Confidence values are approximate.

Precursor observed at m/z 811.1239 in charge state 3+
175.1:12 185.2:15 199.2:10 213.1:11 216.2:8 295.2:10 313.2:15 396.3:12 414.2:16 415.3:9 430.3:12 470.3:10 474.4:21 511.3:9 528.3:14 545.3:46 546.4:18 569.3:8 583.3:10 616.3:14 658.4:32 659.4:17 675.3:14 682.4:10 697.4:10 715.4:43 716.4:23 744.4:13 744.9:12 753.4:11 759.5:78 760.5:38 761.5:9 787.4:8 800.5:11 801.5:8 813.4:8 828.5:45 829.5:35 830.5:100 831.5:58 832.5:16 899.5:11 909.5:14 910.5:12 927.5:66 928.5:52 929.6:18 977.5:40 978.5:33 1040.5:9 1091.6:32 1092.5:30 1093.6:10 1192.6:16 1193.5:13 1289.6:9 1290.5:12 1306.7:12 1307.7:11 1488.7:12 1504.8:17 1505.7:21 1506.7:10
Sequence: KVEGTTVLVPTNTNFATIASVIR
Conf.: confident
Elemental formula: C108H183N29O34 | Precursor error: +0.7 ppm | Cleavages seen: 15 of 22 | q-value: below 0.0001 | Source protein: DegT/DnrJ/EryC1/StrS aminotransferase (Tery_4955, Q10V55) | Residues the ladder does not order: K1-G4, P10-T11, S20-I22
What each peak is:
- 175.1: y1
- 396.3: b4-H2O
- 414.2: b4
- 474.4: y4
- 528.3: y5-NH3
- 545.3: y5
- 546.4: y5 13C
- 616.3: b6
- 658.4: y6
- 659.4: y6 13C
- 697.4: b7-H2O
- 715.4: b7
- 716.4: b7 13C
- 753.4: y14++
- 759.5: y7
- 760.5: y7 13C
- 800.5: a8
- 813.4: y8-NH3
- 828.5: b8
- 830.5: y8
- 831.5: y8 13C
- 899.5: a9 or y17-H2O++
- 909.5: b9-H2O
- 927.5: b9
- 977.5: y9
- 1091.6: y10
- 1192.6: y11
- 1193.5: y11 13C
- 1306.7: y12
- 1307.7: y12 13C
- 1504.8: y14

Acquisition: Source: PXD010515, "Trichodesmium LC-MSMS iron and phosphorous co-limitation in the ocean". The sample is from Trichodesmium erythraeum IMS101. Sample conditions: strain: IMS101. The enzyme used for digestion was trypsin. The instrument was Orbitrap Fusion. Fragment masses are of low resolution, good to about 0.5 m/z.